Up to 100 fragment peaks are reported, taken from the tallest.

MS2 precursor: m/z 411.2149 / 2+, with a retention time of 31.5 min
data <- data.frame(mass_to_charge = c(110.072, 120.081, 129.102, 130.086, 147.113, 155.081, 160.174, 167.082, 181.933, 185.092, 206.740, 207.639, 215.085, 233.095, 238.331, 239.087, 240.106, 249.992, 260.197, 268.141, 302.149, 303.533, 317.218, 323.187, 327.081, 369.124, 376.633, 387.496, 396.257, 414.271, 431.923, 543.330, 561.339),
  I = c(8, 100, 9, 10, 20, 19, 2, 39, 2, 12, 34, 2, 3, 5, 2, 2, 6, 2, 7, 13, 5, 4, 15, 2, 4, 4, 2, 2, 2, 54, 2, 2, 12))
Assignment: EMFPGIK
Probability: 0.99
Calculated monoisotopic mass: 820.4153 Da
Matched intensity: 64%
Species: Pyrococcus furiosus
Matched peaks: 120.081 imm F, 129.102 y1-H2O+, 130.086 y1-NH3+, 147.113 y1+, 155.081 int(PG), 207.639 y4++, 233.095 a2+, 260.197 y2+, 302.149 int(FPG), 317.218 y3+, 396.257 y4-H2O+, 414.271 y4+, 561.339 y5+

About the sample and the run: The sample was taken from Pyrococcus furiosus. Recorded for this sample: strain: HisOnly; material: His-tag affinity eluate from cell lysate; genotype: plasmid expressing 6xHis-tag only; treatment: pulldown bait: His-tag only (control); time: 12 hours growth; medium: half-strength SME with yeast extract, peptone, pyruvate; setting: 95 °C, anaerobic. Digest: trypsin. Instrument = Q Exactive HF.